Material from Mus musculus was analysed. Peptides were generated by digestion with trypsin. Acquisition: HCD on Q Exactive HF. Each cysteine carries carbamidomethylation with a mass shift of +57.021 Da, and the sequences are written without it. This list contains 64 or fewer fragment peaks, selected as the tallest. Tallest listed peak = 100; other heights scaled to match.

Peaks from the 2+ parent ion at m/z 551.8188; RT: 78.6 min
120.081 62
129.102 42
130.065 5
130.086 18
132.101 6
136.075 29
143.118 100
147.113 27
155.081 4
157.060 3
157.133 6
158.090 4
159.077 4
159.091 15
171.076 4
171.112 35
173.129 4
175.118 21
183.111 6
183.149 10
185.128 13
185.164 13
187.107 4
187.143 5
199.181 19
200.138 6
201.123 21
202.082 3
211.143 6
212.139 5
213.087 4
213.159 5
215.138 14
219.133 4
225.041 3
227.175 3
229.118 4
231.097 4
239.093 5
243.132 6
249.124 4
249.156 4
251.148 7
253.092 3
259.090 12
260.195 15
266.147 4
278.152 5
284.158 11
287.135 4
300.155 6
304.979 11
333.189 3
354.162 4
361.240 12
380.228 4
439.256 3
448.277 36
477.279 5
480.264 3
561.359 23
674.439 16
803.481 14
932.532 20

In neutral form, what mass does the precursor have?
1101.623 Da, calculated as (m/z − 1.00728) × 2.

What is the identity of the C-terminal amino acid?
The residue is lysine (K).

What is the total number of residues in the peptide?
A total of 10 residues.

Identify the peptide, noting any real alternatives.
- GLEELISTLK (prob. 99%)

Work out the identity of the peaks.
{"147.11": "y1", "260.20": "y2", "361.24": "y3", "448.28": "y4", "561.36": "y5", "674.44": "y6", "803.48": "y7", "932.53": "y8", "171.11": "b2", "300.16": "b3", "129.10": "y1-H2O", "130.09": "y1-NH3", "143.12": "a2", "173.13": "internal IS-CO", "183.11": "internal IS-H2O", "187.14": "internal TL-CO", "199.18": "internal LI-CO", "201.12": "internal IS", "215.14": "internal TL", "227.18": "internal LI", "231.10": "internal EE-CO", "243.13": "internal LE", "259.09": "internal EE"}

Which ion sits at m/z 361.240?
Ion: y3. m/z: 361.240. Corresponds to the last 3 residues (TLK), charge 1+.

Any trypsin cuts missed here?
There are none.

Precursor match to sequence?
The deviation from the calculated m/z of 551.8213 is -4.6 ppm.

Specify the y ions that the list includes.
y1, y2, y3, y4, y5, y6, y7 and y8.